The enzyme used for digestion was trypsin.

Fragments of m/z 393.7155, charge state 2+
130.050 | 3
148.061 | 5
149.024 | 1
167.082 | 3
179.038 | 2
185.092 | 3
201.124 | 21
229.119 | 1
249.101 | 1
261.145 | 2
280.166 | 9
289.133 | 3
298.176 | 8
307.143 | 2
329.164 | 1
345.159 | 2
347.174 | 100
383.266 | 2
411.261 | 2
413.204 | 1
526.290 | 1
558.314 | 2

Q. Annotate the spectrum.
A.
148.061 → y1 +E
261.145 → y2 +L
558.314 → y5 +PSL
229.119 → b2 +DI
413.204 → b4 +PS
526.290 → b5 +L
130.050 → y1-H2O
201.124 → a2
298.176 → a3
411.261 → internal IPSL

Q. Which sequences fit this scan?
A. DIPSLLE (very high)

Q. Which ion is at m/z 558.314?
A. At m/z 558.314: y5, corresponding to the last 5 residues (PSLLE), charge 1+.

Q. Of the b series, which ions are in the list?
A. b2, b4 and b5.